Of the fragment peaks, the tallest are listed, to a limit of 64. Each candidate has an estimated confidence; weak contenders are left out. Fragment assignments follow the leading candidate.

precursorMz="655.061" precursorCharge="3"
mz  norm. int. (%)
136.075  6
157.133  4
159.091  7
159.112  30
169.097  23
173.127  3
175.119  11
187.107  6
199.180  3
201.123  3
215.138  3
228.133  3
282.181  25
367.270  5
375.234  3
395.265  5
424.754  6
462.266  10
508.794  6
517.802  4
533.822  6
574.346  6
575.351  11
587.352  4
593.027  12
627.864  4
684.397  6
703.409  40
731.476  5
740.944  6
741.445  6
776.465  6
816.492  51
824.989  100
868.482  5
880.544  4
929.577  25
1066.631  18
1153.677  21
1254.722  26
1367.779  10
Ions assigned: y(1) +R (175.119), y(3) +LS (375.234), y(4) +S (462.266), y(5) +L (575.351), y(6) +Q (703.409), y(7) +I (816.492), y(8) +L (929.577), y(9) +H (1066.631), y(9)²⁺ (533.822), y(10) +S (1153.677), y(11) +T (1254.722), y(11)²⁺ (627.864), y(12)²⁺ +I (684.397), y(13)²⁺ +I (740.944), y(14)²⁺ +A (776.465), y(15)²⁺ +P (824.989), y(16)³⁺ +K (593.027), b(2) +SV (187.107), b(10)²⁺ (517.802), b(11)²⁺ +L (574.346), b(2)-H2O (169.097), b(10)-H2O²⁺ (508.794), a(2) (159.112), int LS-CO (173.127), int LS (201.123), int IT (215.138), int PAI (282.181), int PAII (395.265), y(13)²⁺ M+1 (741.445)
Suggested sequence: SVKPAIITSHLIQLSLSR - high
Explained intensity: 88%
Bonds covered: 15 of 17
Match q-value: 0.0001
Taxon: Mus musculus
Observed mass: 1962.161 Da
Stretches of unproven order: S1-V2, L16-S17

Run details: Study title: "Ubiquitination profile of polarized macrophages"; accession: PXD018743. The biological material was derived from Mus musculus. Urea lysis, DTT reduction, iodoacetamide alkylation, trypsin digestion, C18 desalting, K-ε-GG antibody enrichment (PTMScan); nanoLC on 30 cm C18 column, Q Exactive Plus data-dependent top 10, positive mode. Experimental condition: material: macrophages; treatment: interleukin-4; extract: K-ε-GG ubiquitin remnant peptide enrichment. Digested with trypsin. The fragmentation method was HCD.